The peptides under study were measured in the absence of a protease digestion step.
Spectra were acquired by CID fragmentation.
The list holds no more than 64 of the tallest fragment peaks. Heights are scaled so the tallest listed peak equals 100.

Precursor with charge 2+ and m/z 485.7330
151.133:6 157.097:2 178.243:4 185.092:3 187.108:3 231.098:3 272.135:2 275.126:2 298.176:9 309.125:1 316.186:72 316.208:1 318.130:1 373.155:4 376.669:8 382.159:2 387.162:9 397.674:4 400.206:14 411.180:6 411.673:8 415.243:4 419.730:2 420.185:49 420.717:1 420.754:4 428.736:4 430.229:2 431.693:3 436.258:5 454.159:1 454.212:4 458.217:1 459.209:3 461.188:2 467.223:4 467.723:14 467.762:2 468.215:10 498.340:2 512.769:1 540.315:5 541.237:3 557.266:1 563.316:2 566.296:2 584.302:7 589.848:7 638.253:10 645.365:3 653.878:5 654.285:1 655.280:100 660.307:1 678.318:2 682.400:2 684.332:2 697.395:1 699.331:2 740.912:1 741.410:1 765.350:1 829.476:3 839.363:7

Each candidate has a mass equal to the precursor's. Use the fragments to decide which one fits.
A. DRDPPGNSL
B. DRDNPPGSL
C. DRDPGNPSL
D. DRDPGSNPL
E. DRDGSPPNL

DRDPGNPSL, option C. Matched b and y fragment ions: 7 for A, 7 for B, 11 for C, 8 for D and 6 for E.

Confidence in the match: 0.99
Interpreted peaks: 655.280 -> b6, 316.186 -> y3, 420.185 -> b8^2, 638.253 -> b6-NH3, 387.162 -> b3, 298.176 -> y3-H2O, 376.669 -> b7^2, 411.673 -> b8-NH3^2, 839.363 -> b8, 584.302 -> y6, 411.180 -> b8-H2O^2, 185.092 -> int. PS, 541.237 -> b5, 699.331 -> y7, 566.296 -> y6-H2O, 157.097 -> int. PS-CO, 430.229 -> y4, 272.135 -> b2